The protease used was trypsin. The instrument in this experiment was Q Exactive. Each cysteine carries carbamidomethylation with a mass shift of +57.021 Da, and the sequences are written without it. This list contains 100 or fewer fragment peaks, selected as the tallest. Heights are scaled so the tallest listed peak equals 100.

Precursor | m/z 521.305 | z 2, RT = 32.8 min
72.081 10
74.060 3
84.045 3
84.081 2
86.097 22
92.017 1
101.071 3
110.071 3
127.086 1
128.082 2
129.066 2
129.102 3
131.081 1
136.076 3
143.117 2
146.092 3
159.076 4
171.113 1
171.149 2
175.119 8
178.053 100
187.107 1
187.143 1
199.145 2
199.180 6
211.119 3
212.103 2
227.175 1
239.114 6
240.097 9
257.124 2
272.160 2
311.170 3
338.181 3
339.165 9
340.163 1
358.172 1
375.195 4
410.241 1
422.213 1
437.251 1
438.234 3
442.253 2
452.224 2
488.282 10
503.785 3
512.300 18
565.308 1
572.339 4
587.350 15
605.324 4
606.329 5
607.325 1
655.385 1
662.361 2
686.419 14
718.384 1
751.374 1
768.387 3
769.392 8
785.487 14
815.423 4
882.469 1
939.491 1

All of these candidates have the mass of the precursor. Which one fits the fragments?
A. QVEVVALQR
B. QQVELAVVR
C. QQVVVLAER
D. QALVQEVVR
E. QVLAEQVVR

Chosen: C (QQVVVLAER).

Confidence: 0.99
Peaks accounted for: {"V immonium": 72.081, "E-H2O immonium": 84.045, "L/I immonium": 86.097, "a1+": 101.071, "int(VV-CO)": 171.149, "y1+": 175.119, "int(VV)": 199.145, "b2-H2O+": 239.114, "b2-NH3+": 240.097, "b2+": 257.124, "b3-H2O+": 338.181, "b3-NH3+": 339.165, "y3-NH3+": 358.172, "y3+": 375.195, "b4-H2O+": 437.251, "b4-NH3+": 438.234, "y4+": 488.282, "precursor-H2O++": 512.300, "y5+": 587.350, "y6+": 686.419, "y7+": 785.487}